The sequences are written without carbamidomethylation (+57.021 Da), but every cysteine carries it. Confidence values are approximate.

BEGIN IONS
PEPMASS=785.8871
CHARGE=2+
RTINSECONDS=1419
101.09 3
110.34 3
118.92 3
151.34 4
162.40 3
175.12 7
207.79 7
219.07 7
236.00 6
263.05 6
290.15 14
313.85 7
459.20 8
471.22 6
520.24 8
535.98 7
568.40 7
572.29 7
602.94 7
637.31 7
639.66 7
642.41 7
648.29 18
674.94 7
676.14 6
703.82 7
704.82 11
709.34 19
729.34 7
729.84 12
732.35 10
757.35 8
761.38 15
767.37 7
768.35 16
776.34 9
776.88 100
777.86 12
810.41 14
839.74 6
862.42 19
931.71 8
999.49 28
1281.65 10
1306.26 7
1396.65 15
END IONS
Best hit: LGQCLHTIQTEDR
Confidence: confident
Alternative assignments: none
Modifications: only the fixed ones
Monoisotopic mass: 1569.7569 Da
Error: +1.7 ppm
Backbone bonds with an ion: 9 of 12
Stretches of unproven order: G2-C4, T10-E11
Peak labels: y1 +R 175.12, y2 +D 290.15, y4 +TE 520.24, y5 +Q 648.29, y6 +I 761.38, y7 +T 862.42, y8 +H 999.49, y12^2 729.34, b4 459.20, b5 +L 572.29, b6 +H 709.34, b7 +T 810.41, b11 1281.65, b12 +D 1396.65, prec-H2O^2 776.88, y12^2 13C 729.84

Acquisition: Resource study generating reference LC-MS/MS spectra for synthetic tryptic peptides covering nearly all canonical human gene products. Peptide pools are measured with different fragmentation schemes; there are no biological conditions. Recorded for this sample: run type: standard. The experiment used HCD for fragmentation. Sample: chemically synthesised peptides.